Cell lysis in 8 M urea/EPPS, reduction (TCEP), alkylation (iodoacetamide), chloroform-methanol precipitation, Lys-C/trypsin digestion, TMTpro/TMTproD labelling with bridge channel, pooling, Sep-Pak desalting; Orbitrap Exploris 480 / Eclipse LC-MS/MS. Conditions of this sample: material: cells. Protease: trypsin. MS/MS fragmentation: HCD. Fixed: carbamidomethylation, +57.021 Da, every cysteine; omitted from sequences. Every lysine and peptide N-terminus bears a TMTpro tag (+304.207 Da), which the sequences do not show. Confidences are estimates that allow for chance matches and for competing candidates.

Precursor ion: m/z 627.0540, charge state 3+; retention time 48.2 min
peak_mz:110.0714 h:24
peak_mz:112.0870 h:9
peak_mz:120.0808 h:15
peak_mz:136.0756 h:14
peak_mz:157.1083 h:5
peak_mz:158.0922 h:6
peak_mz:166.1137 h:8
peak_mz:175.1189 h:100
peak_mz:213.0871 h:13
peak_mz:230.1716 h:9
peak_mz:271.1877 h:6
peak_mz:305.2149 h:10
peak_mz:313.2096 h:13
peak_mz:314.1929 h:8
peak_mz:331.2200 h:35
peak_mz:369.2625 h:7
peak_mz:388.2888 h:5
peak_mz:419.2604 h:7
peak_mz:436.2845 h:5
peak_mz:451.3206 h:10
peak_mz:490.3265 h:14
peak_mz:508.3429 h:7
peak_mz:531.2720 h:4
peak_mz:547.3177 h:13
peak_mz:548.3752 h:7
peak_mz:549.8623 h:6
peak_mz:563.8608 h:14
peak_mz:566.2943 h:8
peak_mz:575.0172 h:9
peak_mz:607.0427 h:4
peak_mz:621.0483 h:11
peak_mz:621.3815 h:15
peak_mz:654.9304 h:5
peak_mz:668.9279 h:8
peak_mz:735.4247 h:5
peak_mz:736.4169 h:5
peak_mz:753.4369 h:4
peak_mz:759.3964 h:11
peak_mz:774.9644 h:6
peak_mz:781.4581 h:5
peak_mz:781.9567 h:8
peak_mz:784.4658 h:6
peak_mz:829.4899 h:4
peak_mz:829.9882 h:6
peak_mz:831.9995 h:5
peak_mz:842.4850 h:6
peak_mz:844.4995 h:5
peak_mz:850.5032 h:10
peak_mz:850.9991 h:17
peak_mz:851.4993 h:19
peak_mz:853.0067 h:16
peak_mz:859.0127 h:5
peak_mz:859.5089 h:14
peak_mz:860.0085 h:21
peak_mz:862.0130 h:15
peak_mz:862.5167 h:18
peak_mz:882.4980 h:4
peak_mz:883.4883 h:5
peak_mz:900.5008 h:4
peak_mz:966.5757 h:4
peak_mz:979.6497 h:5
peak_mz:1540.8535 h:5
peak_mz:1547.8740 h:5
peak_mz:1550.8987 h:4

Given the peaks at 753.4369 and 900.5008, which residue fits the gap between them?
Taking the difference yields 147.0639, in agreement with phenylalanine (F), residue mass 147.0684.

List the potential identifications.
KIEFPLPDRR, near certain

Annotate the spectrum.
112.0870 (imm R-NH3), 120.0808 (imm F), 157.1083 (y1-H2O+), 158.0922 (y1-NH3+), 166.1137 (y2++), 175.1189 (y1+), 213.0871 (int(PD)), 305.2149 (tag ion), 313.2096 (y2-H2O+), 314.1929 (y2-NH3+), 331.2200 (y2+), 369.2625 (b1++), 490.3265 (b3++), 563.8608 (b4++), 621.0483 (prec-H2O+++), 621.3815 (prec-NH3+++), 668.9279 (b6++), 735.4247 (y6-H2O+), 736.4169 (y6-NH3+), 753.4369 (y6+), 774.9644 (b8++), 844.4995 (b9-NH3++), 853.0067 (b9++), 882.4980 (y7-H2O+), 883.4883 (y7-NH3+), 900.5008 (y7+), 979.6497 (b3+)

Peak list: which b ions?
b1, b3, b4, b6, b8 and b9.